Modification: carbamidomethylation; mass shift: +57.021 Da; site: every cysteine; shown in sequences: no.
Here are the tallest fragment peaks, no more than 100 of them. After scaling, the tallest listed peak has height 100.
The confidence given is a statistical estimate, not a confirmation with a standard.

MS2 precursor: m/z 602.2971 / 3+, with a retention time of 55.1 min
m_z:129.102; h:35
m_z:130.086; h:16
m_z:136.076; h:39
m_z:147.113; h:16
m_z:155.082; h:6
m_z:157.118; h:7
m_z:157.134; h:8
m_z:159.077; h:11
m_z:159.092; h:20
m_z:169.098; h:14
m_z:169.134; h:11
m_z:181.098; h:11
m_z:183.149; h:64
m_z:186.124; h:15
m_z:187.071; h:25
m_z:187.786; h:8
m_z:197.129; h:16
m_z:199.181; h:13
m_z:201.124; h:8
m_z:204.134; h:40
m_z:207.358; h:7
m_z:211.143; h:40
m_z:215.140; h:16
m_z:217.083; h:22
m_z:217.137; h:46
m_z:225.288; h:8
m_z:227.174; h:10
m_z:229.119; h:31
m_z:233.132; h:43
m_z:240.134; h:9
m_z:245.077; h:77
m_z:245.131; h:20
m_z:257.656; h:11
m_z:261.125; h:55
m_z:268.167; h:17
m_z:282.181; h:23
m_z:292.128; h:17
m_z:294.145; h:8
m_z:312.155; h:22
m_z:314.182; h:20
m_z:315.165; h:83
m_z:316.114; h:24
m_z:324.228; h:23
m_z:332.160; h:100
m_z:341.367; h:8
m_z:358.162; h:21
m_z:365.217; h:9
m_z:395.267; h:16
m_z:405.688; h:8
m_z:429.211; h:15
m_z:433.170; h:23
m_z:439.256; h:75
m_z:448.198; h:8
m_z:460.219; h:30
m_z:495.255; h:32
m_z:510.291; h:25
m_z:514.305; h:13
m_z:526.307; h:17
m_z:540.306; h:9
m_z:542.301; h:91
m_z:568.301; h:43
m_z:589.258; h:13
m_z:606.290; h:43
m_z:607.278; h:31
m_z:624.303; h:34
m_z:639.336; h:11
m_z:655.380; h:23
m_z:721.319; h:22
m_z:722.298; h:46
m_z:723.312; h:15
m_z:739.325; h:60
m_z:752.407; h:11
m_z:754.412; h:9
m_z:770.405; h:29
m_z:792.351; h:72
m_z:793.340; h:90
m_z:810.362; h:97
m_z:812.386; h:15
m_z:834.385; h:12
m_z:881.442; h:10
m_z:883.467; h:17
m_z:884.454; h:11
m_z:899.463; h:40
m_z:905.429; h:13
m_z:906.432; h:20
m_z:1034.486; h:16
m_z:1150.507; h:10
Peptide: unknown

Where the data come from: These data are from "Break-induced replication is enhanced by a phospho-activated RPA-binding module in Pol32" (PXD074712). Species listed for the study: Escherichia coli and Saccharomyces cerevisiae. Proteins were cut into peptides with trypsin. The fragmentation method was HCD, and the measurements were made on Orbitrap Exploris 480.